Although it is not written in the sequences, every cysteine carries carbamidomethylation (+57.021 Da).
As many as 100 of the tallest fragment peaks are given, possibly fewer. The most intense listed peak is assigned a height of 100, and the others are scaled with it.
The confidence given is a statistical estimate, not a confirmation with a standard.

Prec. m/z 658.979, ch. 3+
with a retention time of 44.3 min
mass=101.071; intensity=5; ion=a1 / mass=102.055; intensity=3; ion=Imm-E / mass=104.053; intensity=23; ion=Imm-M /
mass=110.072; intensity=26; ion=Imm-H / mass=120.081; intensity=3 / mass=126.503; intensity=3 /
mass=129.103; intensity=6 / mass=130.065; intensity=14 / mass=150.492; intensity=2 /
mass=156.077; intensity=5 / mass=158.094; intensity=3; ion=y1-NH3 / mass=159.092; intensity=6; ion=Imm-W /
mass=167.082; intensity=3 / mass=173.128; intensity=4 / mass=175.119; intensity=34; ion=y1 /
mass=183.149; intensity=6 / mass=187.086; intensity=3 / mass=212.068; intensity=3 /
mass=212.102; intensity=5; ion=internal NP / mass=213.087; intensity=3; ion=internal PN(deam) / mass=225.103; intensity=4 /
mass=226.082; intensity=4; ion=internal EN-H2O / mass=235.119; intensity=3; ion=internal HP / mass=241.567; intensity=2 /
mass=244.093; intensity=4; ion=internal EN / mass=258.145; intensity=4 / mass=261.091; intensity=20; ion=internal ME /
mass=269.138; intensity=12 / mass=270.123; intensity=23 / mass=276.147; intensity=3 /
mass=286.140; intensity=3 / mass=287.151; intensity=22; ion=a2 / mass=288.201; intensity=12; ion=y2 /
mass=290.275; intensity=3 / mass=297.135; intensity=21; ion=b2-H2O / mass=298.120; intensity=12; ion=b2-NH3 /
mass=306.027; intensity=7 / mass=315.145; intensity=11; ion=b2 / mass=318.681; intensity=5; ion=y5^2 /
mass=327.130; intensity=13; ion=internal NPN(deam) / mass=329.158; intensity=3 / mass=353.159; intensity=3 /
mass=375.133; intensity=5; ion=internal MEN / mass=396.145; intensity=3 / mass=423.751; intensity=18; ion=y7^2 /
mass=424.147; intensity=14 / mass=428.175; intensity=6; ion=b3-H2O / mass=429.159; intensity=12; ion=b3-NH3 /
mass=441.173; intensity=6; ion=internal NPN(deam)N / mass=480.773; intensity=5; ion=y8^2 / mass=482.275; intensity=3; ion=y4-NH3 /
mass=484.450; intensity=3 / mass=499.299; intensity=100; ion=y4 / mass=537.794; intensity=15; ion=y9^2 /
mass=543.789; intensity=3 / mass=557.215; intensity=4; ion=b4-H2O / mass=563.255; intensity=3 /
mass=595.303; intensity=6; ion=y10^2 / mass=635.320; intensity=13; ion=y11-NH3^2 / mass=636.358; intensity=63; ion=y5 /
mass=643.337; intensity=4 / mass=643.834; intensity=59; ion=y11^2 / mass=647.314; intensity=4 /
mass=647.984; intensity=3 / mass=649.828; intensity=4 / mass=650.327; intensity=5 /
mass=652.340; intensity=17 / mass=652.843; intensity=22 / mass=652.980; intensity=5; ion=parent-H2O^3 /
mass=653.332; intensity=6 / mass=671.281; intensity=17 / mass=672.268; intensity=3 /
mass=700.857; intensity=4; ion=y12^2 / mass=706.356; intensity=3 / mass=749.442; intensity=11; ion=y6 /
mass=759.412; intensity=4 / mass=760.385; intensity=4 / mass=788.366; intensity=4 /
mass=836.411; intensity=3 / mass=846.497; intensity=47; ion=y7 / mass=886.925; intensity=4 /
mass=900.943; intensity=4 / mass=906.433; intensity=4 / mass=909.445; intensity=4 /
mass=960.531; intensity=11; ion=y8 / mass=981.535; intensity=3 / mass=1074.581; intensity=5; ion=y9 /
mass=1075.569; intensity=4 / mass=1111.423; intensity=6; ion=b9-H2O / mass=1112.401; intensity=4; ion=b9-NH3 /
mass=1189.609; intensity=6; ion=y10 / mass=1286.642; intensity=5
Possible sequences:
  QWMENPN(deam)NNPIHPNLR: secure, 98%
Molecular formula: C85H127N27O26S | Calculated mass: 1973.9166 Da | Intensity explained: 70% | Bonds covered: 12 of 15 | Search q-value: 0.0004 | From protein: Aminopeptidase N (ANPEP, P15144) | Protein positions: 778-793 | Species: Homo sapiens | Measured neutral mass: 1973.915 Da | Residues whose order the peaks leave open: Q1-W2, M3-E4, P13-N14

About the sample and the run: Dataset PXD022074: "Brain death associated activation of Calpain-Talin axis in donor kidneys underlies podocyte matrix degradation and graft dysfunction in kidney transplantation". Species sampled: Homo sapiens. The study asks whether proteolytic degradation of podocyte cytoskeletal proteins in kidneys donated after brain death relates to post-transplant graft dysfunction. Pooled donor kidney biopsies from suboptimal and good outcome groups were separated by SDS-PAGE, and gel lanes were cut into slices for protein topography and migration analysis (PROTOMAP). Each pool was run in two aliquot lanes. Sample details: run type: fraction series; material: kidney cortex biopsy, pooled; fraction: gel slice 06. The digesting enzyme was trypsin. Data were collected on Q Exactive HF.